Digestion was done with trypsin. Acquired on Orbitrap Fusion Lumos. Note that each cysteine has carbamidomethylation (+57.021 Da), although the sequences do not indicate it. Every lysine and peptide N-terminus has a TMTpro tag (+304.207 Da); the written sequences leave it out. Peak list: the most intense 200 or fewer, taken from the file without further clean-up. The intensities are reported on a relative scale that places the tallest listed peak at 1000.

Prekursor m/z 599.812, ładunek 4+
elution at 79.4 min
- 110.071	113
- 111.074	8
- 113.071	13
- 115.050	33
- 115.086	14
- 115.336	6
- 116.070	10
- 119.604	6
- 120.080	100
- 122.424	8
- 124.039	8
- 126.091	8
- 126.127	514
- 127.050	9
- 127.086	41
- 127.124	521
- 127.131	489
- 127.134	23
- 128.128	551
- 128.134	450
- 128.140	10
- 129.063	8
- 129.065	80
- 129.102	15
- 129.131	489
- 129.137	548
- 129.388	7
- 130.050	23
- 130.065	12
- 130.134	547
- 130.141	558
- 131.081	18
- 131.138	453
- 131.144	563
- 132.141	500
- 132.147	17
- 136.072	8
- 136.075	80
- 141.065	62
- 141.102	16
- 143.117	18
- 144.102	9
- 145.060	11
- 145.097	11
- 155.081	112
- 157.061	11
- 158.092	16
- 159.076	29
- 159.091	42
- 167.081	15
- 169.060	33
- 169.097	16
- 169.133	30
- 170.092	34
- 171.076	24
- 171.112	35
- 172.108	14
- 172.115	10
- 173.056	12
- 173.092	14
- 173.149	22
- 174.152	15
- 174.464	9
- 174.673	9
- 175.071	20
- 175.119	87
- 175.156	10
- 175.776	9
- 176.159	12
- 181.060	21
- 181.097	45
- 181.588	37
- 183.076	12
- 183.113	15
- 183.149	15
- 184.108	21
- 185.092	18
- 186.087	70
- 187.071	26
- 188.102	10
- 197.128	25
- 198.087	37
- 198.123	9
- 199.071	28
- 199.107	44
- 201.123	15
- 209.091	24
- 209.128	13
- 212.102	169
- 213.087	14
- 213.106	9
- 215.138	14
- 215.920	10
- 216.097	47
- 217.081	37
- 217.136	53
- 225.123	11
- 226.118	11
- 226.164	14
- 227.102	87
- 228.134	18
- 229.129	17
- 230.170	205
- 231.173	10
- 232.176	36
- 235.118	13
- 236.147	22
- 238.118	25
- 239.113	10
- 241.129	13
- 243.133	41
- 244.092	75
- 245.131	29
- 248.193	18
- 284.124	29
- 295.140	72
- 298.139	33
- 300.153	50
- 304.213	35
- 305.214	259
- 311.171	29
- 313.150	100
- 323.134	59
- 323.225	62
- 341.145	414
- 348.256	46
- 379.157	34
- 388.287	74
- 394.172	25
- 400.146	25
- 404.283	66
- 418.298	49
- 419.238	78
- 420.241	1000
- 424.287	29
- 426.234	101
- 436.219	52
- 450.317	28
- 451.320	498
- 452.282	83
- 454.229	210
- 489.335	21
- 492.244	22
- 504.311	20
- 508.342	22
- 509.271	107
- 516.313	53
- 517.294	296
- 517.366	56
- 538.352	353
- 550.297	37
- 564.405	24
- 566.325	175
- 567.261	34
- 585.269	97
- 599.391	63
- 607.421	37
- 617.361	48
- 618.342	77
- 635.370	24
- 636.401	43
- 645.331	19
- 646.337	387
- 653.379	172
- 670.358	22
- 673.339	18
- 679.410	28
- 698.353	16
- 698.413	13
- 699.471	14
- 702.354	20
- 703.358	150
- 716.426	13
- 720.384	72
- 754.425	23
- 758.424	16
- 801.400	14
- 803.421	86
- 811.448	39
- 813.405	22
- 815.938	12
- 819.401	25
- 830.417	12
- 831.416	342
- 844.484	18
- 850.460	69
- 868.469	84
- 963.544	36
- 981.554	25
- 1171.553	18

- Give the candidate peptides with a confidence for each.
  DPEGQPGGELMLGGTDSK
Certainty: very strong
Competing matches: none close

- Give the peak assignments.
  451.320 y1, 226.164 y1²⁺, 538.352 y2, 653.379 y3, 754.425 y4, 811.448 y5, 868.469 y6, 981.554 y7, 420.241 b1, 517.294 b2, 646.337 b3, 703.358 b4, 831.416 b5, 1171.553 b9, 635.370 y3-H2O, 850.460 y6-H2O, 963.544 y7-H2O, 813.405 b5-H2O, 618.342 a3, 803.421 a5, 115.050 int. GG, 127.086 int. PG-CO, 131.081 int. GT-CO, 141.065 int. GT-H2O, 143.117 int. LG-CO, 155.081 int. PG, 158.092 int. GQ-CO, 159.076 int. GT, 169.060 int. EG-H2O, 171.112 int. LG, 186.087 int. GQ, 187.071 int. EG, 198.087 int. GGT-H2O, 198.123 int. QP-CO, 199.071 int. TD-H2O, 199.107 int. PE-CO, 209.091 int. PE-H2O, 212.102 int. PGG, 215.138 int. EL-CO, 216.097 int. GGT, 217.081 int. TD, 217.136 int. LM-CO, 225.123 int. EL-H2O, 226.118 int. QP, 227.102 int. PE, 228.134 int. LGG, 243.133 int. EL, 244.092 int. GGE, 245.131 int. LM, 284.124 int. PEG, 300.153 int. GEL, 341.145 int. PGGE, 454.229 int. PGGEL, 585.269 int. PGGELM, 305.214 intact tag, 126.127 reporter ion, 127.124 reporter ion, 127.131 reporter ion, 127.134 reporter ion, 128.128 reporter ion, 128.134 reporter ion, 128.140 reporter ion, 129.131 reporter ion, 129.137 reporter ion, 130.134 reporter ion, 130.141 reporter ion, 131.138 reporter ion, 131.144 reporter ion, 132.141 reporter ion, 132.147 reporter ion, 172.115 int. LG 13C, 213.106 int. PGG 13C

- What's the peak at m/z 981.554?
  Identity of m/z 981.554: y7 - the last 7 residues (LGGTDSK), charge 1+.